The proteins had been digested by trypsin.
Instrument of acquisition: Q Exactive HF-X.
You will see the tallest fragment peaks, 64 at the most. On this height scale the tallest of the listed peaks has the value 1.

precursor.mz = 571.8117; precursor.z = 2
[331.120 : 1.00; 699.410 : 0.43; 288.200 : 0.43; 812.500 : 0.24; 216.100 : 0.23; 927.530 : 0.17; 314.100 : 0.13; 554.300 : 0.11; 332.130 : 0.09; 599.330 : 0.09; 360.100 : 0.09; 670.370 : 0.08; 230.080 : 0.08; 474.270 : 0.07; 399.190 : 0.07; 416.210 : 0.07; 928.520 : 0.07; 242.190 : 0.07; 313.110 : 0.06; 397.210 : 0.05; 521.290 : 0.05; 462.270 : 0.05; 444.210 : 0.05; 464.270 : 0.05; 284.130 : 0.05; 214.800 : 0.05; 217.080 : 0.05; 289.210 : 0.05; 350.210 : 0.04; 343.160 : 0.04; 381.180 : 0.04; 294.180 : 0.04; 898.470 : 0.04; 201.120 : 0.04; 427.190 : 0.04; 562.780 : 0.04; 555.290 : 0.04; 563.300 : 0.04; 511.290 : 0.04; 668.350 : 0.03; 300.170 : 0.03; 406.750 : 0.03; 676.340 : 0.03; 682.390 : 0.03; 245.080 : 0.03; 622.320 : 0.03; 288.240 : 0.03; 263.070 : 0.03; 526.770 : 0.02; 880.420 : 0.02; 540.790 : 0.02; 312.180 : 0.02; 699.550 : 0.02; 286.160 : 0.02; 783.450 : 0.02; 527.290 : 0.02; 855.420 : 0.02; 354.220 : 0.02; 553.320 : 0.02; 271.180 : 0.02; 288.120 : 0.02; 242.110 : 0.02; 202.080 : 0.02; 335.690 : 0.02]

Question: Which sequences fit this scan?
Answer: TNDLKPGELR
Estimated probability: 0.99

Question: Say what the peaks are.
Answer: 216.100 = b_2, 271.180 = y_2-NH3, 286.160 = y_5(2+), 288.200 = y_2, 313.110 = b_3-H2O, 314.100 = b_3-NH3, 331.120 = b_3, 343.160 = NDL internal, 350.210 = y_6(2+), 397.210 = PGEL internal, 406.750 = y_7(2+), 427.190 = b_4-NH3, 444.210 = b_4, 464.270 = y_8(2+), 474.270 = y_4, 521.290 = y_9(2+), 553.320 = y_5-H2O, 554.300 = b_5-H2O, 563.300 = p-NH3(2+), 682.390 = y_6-NH3, 699.410 = y_6, 812.500 = y_7, 855.420 = b_8, 927.530 = y_8